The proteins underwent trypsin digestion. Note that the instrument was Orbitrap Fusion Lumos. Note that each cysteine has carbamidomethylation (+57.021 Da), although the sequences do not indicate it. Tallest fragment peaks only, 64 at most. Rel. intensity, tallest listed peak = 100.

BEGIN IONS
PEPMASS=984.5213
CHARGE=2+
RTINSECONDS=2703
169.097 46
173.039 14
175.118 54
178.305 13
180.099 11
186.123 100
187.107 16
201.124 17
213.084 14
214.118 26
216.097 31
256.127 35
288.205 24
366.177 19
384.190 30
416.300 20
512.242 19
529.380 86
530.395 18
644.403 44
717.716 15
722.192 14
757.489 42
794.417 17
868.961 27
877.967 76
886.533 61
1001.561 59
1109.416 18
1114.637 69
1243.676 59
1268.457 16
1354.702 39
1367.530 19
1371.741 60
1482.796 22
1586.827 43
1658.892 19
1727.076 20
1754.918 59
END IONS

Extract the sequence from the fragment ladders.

The neutral mass is 1967.028 Da for the 2+ precursor at m/z 984.5213.

For the y series, read from the C-terminus and start from water plus a proton (19.018):
y1 175.118: +156.100 = R
y2 288.205: +113.087 = L/I
y3 416.300: +128.095 = K
y4 529.380: +113.080 = L/I
y5 644.403: +115.023 = D
y6 757.489: +113.086 = L/I
y7 886.533: +129.044 = E
y8 1001.561: +115.028 = D
y9 1114.637: +113.076 = L/I
y10 1243.676: +129.039 = E
y11 1371.741: +128.065 = Q
y13 1586.827: +215.086 = a gap that fits N + T, or Q + S (order open)
y15 1754.918: +168.091 = a gap that fits A + P (order open)
MH+ exceeds the last y ion by 213.12, corresponding to a gap that fits G + R, or N + V (order open)

Result: [213.12][168.091][215.086]QELDELDLKLR, incomplete where a mass is shown. Any L could be I.

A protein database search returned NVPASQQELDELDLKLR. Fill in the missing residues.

213.12 Da is NV, whose residues add up to 213.111.
168.091 Da is PA, whose residues add up to 168.090.
215.086 Da is SQ, whose residues add up to 215.091.
Whole peptide: calculated 1967.032 Da, measured 1967.028.

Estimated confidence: very strong, 99%
Assigned peaks:
y1: 175.118
y2: 288.205
y3: 416.300
y4: 529.380
y5: 644.403
y6: 757.489
y7: 886.533
y8: 1001.561
y9: 1114.637
y10: 1243.676
y11: 1371.741
y13: 1586.827
y15: 1754.918
y15++: 877.967
b2: 214.118
y11-NH3: 1354.702
y12-NH3: 1482.796
y15-H2O++: 868.961
a2: 186.123
PA internal: 169.097
SQ internal: 216.097
PAS internal: 256.127
PASQQ internal: 512.242